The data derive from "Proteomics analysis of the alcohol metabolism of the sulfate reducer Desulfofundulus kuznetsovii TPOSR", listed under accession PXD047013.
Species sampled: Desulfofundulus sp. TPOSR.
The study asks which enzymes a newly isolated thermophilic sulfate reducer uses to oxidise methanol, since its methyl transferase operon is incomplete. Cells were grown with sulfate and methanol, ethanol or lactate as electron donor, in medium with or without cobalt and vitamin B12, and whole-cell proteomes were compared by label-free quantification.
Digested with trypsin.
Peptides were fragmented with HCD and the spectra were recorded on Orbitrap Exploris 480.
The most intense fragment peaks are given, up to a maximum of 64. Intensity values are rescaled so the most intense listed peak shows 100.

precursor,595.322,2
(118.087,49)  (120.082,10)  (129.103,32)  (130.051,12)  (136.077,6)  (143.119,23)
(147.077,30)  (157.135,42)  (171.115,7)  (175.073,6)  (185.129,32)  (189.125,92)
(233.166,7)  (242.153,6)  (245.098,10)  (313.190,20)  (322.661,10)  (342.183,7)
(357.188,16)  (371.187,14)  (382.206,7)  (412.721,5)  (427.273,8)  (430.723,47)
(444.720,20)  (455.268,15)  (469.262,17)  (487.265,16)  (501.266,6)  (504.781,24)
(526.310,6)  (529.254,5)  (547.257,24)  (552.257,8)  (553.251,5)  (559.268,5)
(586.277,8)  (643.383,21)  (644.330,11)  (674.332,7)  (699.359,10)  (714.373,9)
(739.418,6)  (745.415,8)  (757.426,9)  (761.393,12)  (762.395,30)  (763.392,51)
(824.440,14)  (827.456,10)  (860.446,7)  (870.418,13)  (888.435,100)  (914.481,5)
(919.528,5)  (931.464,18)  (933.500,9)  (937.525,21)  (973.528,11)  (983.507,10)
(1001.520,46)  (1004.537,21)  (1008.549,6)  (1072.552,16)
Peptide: SSKPM(ox)PPFIAV
Match confidence: 99%
Alternatives: n/a
Mods: oxidation on M5; Molecular formula: C55H88N12O15S; Calculated monoisotopic mass: 1188.6213 Da; Matched intensity: 60%; Backbone bonds with an ion: 7 of 10; Protein: Iron-containing alcohol dehydrogenase (GFC01_00315, A0A6N7IMC2); Location: 130-140; Precursor neutral mass: 1188.629 Da; Termini: one end was not made by the enzyme; Residues the ladder does not order: K3-M5
Ions assigned:
b8 888.435
y2 189.125
y1 118.087
b9 1001.520
IA-28 internal 157.135
IA internal 185.129
a2 147.077
b5 547.257
y6 643.383
b9-64 937.525
SKP internal 313.190
b8^2 444.720
b10 1072.552
PPFI internal 455.268
b8-64 824.440
b7^2 371.187
b8-18 870.418
a9 973.528
PM(ox)PPFI internal 699.359
b6^2 322.661
PM(ox) internal 245.098
imm(F) 120.082
b9-18 983.507
PM(ox)PPF internal 586.277
y2-18 171.115
PPF internal 342.183
b4-18 382.206
b9^2 501.266
PPFIA internal 526.310
b2 175.073
b5-18 529.254